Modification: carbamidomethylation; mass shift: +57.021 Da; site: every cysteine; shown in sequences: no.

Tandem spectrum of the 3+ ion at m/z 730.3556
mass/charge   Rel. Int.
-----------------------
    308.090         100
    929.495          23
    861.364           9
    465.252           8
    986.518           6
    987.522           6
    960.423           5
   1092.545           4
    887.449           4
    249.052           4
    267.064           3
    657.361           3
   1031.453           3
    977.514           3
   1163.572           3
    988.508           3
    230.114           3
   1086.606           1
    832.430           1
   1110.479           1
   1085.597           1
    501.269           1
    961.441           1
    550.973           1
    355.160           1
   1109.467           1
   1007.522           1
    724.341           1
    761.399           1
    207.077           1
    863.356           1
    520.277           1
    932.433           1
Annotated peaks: 929.495 = y9, 861.364 = b8, 465.252 = y9(2+), 960.423 = b9, 1031.453 = b10, 832.430 = y8, 724.341 = precursor-H2O(3+), 761.399 = y7, 520.277 = y10-H2O(2+), 932.433 = a9
Sequence: (+42.01)-SSTENKGDVATQPADEVISAK
Est. probability: 90%
Modifications: acetylation on the N-terminus
Calculated mass: 2188.0495 Da
Share of listed intensity explained: 26%
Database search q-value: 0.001
Observed mass: 2188.045 Da
Order not shown by the fragments: S1-D8, T11-Q12, D15-K21

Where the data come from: The study identifies saliva proteins secreted by Ixodes scapularis nymph ticks, uninfected or infected with Borrelia burgdorferi, to find candidates linked to Lyme disease transmission. Saliva was collected non-invasively from unfed nymphs, from nymphs fed on rabbits every 12 h through 72 h, and from replete-fed nymphs. Each time point was analysed by LC-MS/MS in triplicate. Digestion was done with trypsin. Tandem mass spectra were obtained on Q Exactive.